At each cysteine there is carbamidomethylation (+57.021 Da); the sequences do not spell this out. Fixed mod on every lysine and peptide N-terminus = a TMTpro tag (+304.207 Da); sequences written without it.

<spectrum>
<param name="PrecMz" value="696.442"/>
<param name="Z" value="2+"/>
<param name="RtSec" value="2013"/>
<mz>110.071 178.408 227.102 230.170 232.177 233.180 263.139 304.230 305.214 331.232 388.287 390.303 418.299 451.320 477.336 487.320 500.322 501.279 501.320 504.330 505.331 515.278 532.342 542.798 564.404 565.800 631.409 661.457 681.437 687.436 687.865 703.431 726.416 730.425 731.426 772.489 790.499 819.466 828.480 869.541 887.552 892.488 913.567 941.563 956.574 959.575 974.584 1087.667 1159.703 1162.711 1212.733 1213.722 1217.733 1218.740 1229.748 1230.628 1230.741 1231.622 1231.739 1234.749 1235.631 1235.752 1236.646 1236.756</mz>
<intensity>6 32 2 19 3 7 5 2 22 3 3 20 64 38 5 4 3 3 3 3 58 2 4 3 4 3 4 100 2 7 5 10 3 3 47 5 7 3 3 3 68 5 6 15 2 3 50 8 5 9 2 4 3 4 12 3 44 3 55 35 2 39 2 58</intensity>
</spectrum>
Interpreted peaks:
* 451.320 = y1
* 564.404 = y2
* 661.457 = y3
* 790.499 = y4
* 887.552 = y5
* 974.584 = y6
* 418.299 = b1
* 505.331 = b2
* 731.426 = b4
* 828.480 = b5
* 941.563 = b6
* 772.489 = y4-H2O
* 869.541 = y5-H2O
* 956.574 = y6-H2O
* 487.320 = b2-H2O
* 390.303 = a1
* 477.336 = a2
* 703.431 = a4
* 913.567 = a6
* 687.436 = p-H2O^2
* 227.102 = int(PE)
* 305.214 = tag ion
Sequence: LSPEPLK
Chance of being right: 99%
Close rivals: nothing close
Mods: only the fixed ones; Chemical formula: C52[13C]14H112N10[15N]4O17; Theoretical neutral mass: 1390.8681 Da; Source protein: F-actin-uncapping protein LRRC16A (CARMIL1, Q5VZK9); Species: Homo sapiens; Precursor neutral mass: 1390.869 Da; Residues whose order the peaks leave open: none

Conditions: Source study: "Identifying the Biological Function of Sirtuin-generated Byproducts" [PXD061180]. The sample was obtained from Homo sapiens. The sample: strain: HCT116; material: cell lysate; extract: soluble fraction after 48-58 °C heat gradient; multiplexed treatments: water control, O-acetyl-ADP-ribose, ADP-ribose, nicotinamide, NAD, AMP (1 mM each). Proteins were subjected to digestion with trypsin. Mass spectrometer Orbitrap Fusion Lumos, fragmentation HCD.